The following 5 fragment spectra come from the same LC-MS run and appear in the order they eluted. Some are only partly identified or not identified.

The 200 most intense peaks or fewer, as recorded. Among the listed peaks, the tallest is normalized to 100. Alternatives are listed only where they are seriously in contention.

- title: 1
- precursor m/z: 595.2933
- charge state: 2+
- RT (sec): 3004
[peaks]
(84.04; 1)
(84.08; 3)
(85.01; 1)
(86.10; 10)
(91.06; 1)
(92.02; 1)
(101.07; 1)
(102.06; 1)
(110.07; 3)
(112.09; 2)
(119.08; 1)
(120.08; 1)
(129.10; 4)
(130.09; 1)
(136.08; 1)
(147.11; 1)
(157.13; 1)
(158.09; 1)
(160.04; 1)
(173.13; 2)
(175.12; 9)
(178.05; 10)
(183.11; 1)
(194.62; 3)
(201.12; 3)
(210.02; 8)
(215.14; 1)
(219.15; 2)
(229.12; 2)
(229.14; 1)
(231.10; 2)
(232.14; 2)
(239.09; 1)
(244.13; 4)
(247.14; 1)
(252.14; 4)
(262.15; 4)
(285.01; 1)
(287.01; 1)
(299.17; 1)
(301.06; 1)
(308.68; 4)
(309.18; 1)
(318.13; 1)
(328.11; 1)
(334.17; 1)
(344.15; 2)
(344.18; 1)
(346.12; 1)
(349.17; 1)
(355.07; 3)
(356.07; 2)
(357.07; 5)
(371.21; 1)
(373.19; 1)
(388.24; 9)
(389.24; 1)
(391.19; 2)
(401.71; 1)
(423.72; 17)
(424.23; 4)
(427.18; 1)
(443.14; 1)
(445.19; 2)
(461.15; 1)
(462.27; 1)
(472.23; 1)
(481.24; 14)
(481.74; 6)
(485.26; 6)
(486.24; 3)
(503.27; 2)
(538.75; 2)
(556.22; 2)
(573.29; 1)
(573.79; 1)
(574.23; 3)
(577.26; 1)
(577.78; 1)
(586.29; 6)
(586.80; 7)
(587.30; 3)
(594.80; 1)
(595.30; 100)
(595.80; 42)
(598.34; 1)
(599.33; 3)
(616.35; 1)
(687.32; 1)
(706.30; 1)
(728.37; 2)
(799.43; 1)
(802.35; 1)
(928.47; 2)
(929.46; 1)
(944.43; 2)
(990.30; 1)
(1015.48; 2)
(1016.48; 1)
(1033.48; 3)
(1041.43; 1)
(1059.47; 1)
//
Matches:
1. LDDTELN(deam)GRR (very strong)
Molecular formula: C47H80N16O20; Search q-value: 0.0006; Precursor neutral mass: 1188.572 Da; Residues the ladder does not order: G8-R9
What each peak is:
| m/z | ion |
|---|---|
| 84.04 | immonium E-H2O |
| 86.10 | immonium L/I |
| 102.06 | immonium E |
| 112.09 | immonium R-NH3 |
| 158.09 | y1-NH3 |
| 175.12 | y1 |
| 201.12 | a2 |
| 229.12 | b2 |
| 231.10 | internal TE |
| 308.68 | y5(2+) |
| 309.18 | y5(2+) isotope |
| 328.11 | internal DTE-H2O |
| 344.15 | b3 |
| 344.18 | internal TEL |
| 346.12 | internal DTE |
| 371.21 | y3-NH3 |
| 388.24 | y3 |
| 389.24 | y3 isotope |
| 423.72 | y7(2+) |
| 424.23 | y7(2+) isotope |
| 427.18 | b4-H2O |
| 445.19 | b4 |
| 461.15 | internal DDTE |
| 472.23 | y8-H2O(2+) |
| 481.24 | y8(2+) |
| 481.74 | y8(2+) isotope |
| 485.26 | y4-H2O |
| 486.24 | y4-NH3 |
| 503.27 | y4 |
| 538.75 | y9(2+) |
| 556.22 | b5-H2O |
| 574.23 | b5 |
| 586.29 | parent-H2O(2+) |
| 586.80 | parent-H2O(2+) isotope |
| 587.30 | parent-H2O(2+) 2nd isotope |
| 599.33 | y5-NH3 |
| 616.35 | y5 |
| 687.32 | b6 |
| 728.37 | y6-NH3 |
| 802.35 | b7 |
| 1059.47 | y9-NH3 |

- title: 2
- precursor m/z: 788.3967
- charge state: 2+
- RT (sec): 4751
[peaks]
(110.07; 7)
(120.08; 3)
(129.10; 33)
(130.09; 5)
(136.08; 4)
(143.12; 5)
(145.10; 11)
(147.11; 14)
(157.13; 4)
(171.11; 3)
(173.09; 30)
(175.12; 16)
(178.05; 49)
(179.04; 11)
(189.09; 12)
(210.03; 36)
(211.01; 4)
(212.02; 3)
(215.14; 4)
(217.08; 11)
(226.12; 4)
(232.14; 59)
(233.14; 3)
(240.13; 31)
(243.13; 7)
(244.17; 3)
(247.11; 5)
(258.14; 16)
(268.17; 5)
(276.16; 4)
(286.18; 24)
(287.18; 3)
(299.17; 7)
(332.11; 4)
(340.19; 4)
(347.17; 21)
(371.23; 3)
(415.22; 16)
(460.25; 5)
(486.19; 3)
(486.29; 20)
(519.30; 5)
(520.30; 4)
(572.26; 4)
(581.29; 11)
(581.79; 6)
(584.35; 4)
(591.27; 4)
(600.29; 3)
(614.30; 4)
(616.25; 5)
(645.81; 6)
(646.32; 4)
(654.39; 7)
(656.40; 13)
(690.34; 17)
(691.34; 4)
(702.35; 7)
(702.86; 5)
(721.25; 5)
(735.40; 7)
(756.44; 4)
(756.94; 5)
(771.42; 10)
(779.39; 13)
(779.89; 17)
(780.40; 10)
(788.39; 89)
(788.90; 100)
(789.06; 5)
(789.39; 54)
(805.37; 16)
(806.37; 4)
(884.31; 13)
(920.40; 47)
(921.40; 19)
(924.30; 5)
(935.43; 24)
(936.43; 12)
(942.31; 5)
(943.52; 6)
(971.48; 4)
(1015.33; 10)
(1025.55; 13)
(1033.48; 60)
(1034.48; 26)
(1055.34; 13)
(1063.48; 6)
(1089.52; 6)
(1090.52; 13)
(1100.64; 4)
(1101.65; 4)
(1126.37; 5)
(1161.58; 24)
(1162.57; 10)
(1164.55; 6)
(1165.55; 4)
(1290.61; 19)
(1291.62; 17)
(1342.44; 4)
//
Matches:
1. TAIEKLDDTELN(deam)GR (very strong)
Molecular formula: C65H110N18O27; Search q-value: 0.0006; Precursor neutral mass: 1574.779 Da; Residues the ladder does not order: T1-A2, T9-E10
What each peak is:
| m/z | ion |
|---|---|
| 145.10 | a2 |
| 173.09 | b2 |
| 175.12 | y1 |
| 189.09 | internal DT-CO |
| 215.14 | internal IE-CO |
| 217.08 | internal DT |
| 232.14 | y2 |
| 233.14 | y2 isotope |
| 240.13 | internal EK-H2O |
| 243.13 | internal IE |
| 258.14 | internal EK |
| 268.17 | b3-H2O |
| 286.18 | b3 |
| 287.18 | b3 isotope |
| 332.11 | internal DDT |
| 347.17 | y3 |
| 371.23 | internal IEK |
| 415.22 | b4 |
| 460.25 | y4 |
| 572.26 | y5-NH3 |
| 581.29 | y10(2+) |
| 645.81 | y11(2+) |
| 646.32 | y11(2+) isotope |
| 656.40 | b6 |
| 690.34 | y6 |
| 691.34 | y6 isotope |
| 702.35 | y12(2+) |
| 702.86 | y12(2+) isotope |
| 771.42 | b7 |
| 779.39 | parent-H2O(2+) |
| 779.89 | parent-NH3(2+) |
| 788.39 | parent(2+) |
| 788.90 | parent(2+) isotope |
| 805.37 | y7 |
| 806.37 | y7 isotope |
| 920.40 | y8 |
| 921.40 | y8 isotope |
| 1033.48 | y9 |
| 1034.48 | y9 isotope |
| 1161.58 | y10 |
| 1290.61 | y11 |
| 1291.62 | y11 isotope |

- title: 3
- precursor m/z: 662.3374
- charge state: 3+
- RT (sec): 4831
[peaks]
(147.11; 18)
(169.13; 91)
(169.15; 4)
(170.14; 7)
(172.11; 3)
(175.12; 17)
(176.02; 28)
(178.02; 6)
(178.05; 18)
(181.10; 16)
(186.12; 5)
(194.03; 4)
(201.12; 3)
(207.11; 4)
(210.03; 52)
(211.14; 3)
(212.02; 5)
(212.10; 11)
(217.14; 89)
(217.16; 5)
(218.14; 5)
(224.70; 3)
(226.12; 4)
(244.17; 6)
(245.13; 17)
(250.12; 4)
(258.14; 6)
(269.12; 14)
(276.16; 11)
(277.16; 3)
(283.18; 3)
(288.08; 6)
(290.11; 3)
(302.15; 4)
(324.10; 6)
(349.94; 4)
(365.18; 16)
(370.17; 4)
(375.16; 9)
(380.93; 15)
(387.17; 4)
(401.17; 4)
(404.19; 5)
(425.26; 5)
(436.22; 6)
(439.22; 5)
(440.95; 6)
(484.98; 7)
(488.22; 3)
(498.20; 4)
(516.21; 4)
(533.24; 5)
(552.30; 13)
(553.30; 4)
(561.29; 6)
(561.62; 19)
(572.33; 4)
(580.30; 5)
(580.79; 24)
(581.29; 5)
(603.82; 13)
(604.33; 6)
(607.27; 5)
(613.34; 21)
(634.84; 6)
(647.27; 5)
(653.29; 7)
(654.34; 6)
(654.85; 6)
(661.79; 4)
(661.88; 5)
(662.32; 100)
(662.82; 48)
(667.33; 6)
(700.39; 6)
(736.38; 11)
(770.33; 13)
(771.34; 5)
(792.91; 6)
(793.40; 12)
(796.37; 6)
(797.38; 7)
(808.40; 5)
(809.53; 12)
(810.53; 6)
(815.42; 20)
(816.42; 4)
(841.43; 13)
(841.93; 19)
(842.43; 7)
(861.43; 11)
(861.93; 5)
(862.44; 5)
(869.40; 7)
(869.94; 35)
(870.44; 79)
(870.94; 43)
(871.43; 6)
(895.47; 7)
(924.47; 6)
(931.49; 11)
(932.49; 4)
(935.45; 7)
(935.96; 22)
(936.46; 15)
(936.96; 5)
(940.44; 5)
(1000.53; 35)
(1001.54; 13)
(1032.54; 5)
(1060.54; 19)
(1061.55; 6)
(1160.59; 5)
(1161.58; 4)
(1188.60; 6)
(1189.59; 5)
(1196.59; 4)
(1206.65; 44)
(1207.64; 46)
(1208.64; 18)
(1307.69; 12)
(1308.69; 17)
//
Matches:
1. IMGPNYTPGKKEDLYEK picked at isotope +2 (very strong)
Molecular formula: C89H139N21O28S; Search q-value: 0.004; Precursor neutral mass: 1983.990 Da (M+2 peak); Residues the ladder does not order: N5-Y6, P8-K10
What each peak is:
| m/z | ion |
|---|---|
| 147.11 | y1 |
| 217.14 | a2 |
| 218.14 | a2 isotope |
| 245.13 | b2 |
| 258.14 | y2-H2O |
| 269.12 | internal GPN |
| 276.16 | y2 |
| 277.16 | y2 isotope |
| 283.18 | internal PGK |
| 302.15 | b3 |
| 375.16 | internal PNY |
| 439.22 | y3 |
| 552.30 | y4 |
| 561.29 | y14(3+) |
| 561.62 | y14(3+) isotope |
| 580.30 | y15(3+) |
| 603.82 | y10(2+) |
| 604.33 | y10(2+) isotope |
| 654.34 | y11(2+) |
| 654.85 | y11(2+) isotope |
| 667.33 | y5 |
| 792.91 | y13(2+) |
| 793.40 | y13(2+) isotope |
| 796.37 | y6 |
| 797.38 | y6 isotope |
| 841.43 | y14(2+) |
| 841.93 | y14(2+) isotope |
| 842.43 | y14(2+) 2nd isotope |
| 861.43 | y15-NH3(2+) |
| 861.93 | y15-NH3(2+) isotope |
| 862.44 | y15-NH3(2+) 2nd isotope |
| 869.94 | y15(2+) |
| 870.44 | y15(2+) isotope |
| 870.94 | y15(2+) 2nd isotope |
| 924.47 | y7 |
| 935.45 | y16(2+) |
| 935.96 | y16(2+) isotope |
| 936.46 | y16(2+) 2nd isotope |
| 1206.65 | y10 |
| 1207.64 | y10 isotope |
| 1208.64 | y10 2nd isotope |
| 1307.69 | y11 |
| 1308.69 | y11 isotope |

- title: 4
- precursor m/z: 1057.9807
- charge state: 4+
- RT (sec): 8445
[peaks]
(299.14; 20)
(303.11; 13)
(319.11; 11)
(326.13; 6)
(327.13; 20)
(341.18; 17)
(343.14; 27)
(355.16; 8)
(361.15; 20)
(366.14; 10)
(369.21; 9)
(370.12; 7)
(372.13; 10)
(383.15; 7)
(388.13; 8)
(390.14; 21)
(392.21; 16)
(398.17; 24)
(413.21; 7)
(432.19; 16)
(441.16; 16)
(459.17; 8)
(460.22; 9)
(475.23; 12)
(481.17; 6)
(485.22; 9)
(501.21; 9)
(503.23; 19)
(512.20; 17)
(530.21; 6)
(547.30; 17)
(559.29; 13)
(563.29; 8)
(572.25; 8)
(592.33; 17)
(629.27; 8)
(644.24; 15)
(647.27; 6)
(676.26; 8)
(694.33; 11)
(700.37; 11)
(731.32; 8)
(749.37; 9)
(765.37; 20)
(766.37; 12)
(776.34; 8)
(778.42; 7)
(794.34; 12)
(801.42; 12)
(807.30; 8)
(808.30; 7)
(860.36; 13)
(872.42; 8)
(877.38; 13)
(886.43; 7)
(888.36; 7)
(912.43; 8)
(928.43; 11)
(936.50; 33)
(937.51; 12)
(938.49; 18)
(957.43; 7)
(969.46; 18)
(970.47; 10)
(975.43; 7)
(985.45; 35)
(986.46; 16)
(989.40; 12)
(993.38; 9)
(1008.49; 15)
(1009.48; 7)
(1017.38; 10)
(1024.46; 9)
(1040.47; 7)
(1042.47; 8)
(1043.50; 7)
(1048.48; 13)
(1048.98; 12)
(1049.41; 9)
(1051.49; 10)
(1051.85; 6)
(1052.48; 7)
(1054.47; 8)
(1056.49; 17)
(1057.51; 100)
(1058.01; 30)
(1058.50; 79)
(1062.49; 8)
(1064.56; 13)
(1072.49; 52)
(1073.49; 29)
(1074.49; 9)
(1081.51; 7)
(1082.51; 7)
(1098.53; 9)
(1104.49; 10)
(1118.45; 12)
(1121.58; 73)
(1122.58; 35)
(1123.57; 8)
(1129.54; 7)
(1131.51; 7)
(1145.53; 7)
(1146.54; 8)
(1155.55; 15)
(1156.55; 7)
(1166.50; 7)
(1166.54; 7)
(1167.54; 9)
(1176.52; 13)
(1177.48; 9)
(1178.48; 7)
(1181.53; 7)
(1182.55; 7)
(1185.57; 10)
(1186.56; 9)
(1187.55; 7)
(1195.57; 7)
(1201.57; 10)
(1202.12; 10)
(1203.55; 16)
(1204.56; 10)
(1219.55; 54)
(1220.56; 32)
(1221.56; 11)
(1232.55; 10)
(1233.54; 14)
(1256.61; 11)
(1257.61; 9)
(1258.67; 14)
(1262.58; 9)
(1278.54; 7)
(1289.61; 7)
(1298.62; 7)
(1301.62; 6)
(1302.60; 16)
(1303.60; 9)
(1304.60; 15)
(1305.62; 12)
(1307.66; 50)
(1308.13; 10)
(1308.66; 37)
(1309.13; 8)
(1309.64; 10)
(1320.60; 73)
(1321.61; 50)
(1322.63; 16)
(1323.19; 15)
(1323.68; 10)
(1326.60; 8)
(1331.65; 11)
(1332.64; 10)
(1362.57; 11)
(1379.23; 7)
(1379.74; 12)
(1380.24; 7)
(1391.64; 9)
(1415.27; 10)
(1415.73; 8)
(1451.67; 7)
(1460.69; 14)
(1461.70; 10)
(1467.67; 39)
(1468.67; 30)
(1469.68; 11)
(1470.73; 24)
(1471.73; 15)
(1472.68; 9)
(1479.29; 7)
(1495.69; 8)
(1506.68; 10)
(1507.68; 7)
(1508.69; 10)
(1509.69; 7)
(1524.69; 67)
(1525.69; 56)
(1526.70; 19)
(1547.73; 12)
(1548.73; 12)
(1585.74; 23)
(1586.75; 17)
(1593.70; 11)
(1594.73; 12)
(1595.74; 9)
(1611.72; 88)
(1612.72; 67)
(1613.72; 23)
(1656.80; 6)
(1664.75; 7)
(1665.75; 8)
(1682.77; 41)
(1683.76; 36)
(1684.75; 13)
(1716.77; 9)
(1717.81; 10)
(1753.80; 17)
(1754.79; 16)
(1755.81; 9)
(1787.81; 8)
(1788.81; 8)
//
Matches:
1. EVDDAYDQMVIDDKNQIDTAALIEMLTGKGEEEEEEAA picked at isotope +1 (very weak)
Precursor neutral mass: 4227.894 Da (M+1 peak)
What each peak is:
| m/z | ion |
|---|---|
| 326.13 | b3-H2O |
| 441.16 | b4-H2O |
| 459.17 | b4 |
| 512.20 | b5-H2O |
| 530.21 | b5 |
| 1054.47 | b18(2+) |
| 1098.53 | b30(3+) |
| 1131.51 | b20-H2O(2+) |
| 1166.54 | y22-NH3(2+) |
| 1177.48 | y11 |
| 1178.48 | y11 isotope |
| 1232.55 | b22(2+) |
| 1278.54 | y12 |
| 1391.64 | y13 |

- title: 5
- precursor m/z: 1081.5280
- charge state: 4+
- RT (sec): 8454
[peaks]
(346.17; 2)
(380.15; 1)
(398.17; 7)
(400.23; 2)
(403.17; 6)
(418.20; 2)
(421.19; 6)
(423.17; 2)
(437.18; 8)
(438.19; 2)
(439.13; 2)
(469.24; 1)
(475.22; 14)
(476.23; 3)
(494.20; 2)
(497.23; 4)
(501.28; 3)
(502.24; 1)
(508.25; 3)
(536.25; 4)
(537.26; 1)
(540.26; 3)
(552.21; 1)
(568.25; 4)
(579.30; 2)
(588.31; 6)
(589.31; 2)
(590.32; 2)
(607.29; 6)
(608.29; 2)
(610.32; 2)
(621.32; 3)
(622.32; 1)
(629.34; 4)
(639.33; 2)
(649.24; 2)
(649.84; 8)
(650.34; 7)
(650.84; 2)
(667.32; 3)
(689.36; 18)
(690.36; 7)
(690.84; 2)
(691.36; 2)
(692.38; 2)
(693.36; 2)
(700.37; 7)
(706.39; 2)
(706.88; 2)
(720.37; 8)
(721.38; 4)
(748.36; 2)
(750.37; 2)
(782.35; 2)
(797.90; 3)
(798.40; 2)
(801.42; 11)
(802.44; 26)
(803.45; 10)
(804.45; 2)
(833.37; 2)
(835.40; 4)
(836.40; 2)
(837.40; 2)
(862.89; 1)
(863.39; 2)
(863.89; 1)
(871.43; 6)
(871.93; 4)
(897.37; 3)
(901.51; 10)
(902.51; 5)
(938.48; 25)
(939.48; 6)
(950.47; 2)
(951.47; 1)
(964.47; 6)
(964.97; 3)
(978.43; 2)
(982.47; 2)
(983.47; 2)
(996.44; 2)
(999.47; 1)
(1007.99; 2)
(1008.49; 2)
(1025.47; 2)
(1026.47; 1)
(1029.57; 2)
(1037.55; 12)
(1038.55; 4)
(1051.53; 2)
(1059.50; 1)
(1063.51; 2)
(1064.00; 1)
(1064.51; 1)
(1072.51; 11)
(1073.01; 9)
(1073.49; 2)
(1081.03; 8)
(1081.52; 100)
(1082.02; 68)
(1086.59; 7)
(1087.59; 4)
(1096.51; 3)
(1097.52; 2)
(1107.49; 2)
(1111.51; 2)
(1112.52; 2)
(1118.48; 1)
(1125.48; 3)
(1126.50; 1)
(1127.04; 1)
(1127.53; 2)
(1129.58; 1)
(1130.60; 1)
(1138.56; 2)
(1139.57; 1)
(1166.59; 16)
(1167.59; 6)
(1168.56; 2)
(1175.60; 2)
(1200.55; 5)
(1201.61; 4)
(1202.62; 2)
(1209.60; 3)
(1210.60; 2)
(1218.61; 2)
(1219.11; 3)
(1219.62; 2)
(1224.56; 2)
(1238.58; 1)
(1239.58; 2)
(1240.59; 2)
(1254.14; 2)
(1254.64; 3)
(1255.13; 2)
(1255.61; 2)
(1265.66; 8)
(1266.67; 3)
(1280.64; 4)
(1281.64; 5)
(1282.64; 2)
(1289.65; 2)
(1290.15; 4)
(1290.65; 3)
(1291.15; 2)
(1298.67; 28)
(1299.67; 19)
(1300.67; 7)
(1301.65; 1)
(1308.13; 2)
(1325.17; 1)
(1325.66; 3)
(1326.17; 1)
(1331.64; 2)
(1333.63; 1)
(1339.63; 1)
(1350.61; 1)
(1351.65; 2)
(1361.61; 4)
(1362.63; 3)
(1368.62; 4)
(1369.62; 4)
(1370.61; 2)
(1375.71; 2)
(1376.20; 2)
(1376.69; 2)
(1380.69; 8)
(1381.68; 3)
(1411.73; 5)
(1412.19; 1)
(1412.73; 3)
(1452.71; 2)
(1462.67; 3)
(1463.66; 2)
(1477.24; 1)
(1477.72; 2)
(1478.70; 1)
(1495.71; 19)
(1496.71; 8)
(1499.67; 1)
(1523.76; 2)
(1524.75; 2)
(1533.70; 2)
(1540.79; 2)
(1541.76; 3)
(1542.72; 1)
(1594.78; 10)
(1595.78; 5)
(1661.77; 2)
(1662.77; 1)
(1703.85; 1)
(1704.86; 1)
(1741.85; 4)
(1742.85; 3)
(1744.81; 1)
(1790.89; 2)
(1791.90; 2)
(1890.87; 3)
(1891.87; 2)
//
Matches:
1. LC(cam)YVALDFEQEMATAAASTSLEKSYELPDGQVITIGNER picked at isotope +3 (very strong)
Molecular formula: C187H295N47O66S2; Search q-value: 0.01; Precursor neutral mass: 4322.083 Da (M+3 peak); Residues the ladder does not order: L1-Y3, M12-T14, S18-K23, E26-L27, N37-R39
What each peak is:
| m/z | ion |
|---|---|
| 398.17 | internal PDGQ |
| 418.20 | y3 |
| 423.17 | internal C(cam)YV |
| 437.18 | b3 |
| 438.19 | b3 isotope |
| 475.22 | y4 |
| 476.23 | y4 isotope |
| 494.20 | internal C(cam)YVA |
| 497.23 | internal PDGQV |
| 508.25 | a4 |
| 536.25 | b4 |
| 537.26 | b4 isotope |
| 579.30 | a5 |
| 588.31 | y5 |
| 589.31 | y5 isotope |
| 590.32 | y5 2nd isotope |
| 607.29 | b5 |
| 608.29 | b5 isotope |
| 610.32 | internal PDGQVI |
| 649.84 | y12(2+) |
| 650.34 | y12(2+) isotope |
| 650.84 | y12(2+) 2nd isotope |
| 689.36 | y6 |
| 690.36 | y6 isotope |
| 691.36 | y6 2nd isotope |
| 692.38 | a6 |
| 720.37 | b6 |
| 721.38 | b6 isotope |
| 802.44 | y7 |
| 803.45 | y7 isotope |
| 804.45 | y7 2nd isotope |
| 835.40 | b7 |
| 836.40 | b7 isotope |
| 901.51 | y8 |
| 902.51 | y8 isotope |
| 964.47 | b8-H2O |
| 982.47 | b8 |
| 983.47 | b8 isotope |
| 1029.57 | y9 |
| 1086.59 | y10 |
| 1087.59 | y10 isotope |
| 1111.51 | b9 |
| 1112.52 | b9 isotope |
| 1166.59 | y21-NH3(2+) |
| 1201.61 | y11 |
| 1202.62 | y11 isotope |
| 1209.60 | y22-H2O(2+) |
| 1218.61 | y22(2+) |
| 1219.11 | y22(2+) isotope |
| 1219.62 | y22(2+) 2nd isotope |
| 1239.58 | b10 |
| 1240.59 | b10 isotope |
| 1254.14 | y23(2+) |
| 1254.64 | y23(2+) isotope |
| 1255.13 | y23(2+) 2nd isotope |
| 1281.64 | y12-NH3 |
| 1282.64 | y12-NH3 isotope |
| 1289.65 | y24(2+) |
| 1290.15 | y24(2+) isotope |
| 1290.65 | y24(2+) 2nd isotope |
| 1291.15 | y24(2+) 3rd isotope |
| 1298.67 | y12 |
| 1299.67 | y12 isotope |
| 1300.67 | y12 2nd isotope |
| 1325.17 | y25(2+) |
| 1350.61 | b11-H2O |
| 1368.62 | b11 |
| 1369.62 | b11 isotope |
| 1370.61 | b11 2nd isotope |
| 1523.76 | y14-NH3 |
| 1540.79 | y14 |
| 1703.85 | y15 |
| 1704.86 | y15 isotope |
| 1790.89 | y16 |
| 1791.90 | y16 isotope |

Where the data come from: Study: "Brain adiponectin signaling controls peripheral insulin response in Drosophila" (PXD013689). The sample derives from Drosophila melanogaster. Co-immunoprecipitation mass spectrometry was used to find endogenous interactors of the Drosophila adiponectin receptor (AdipoR). Myc-tagged AdipoR was pulled down with anti-Myc beads from larvae that express it ubiquitously. Wild-type larvae and larvae expressing an unrelated Myc-tagged seven-pass membrane protein (Smo-myc) served as negative controls, and co-expression with human adiponectin served as a positive control, each in triplicate. Experimental condition: material: whole larvae lysate; extract: anti-Myc immunoprecipitation. Protease for the digest: trypsin. The instrument used was Q Exactive.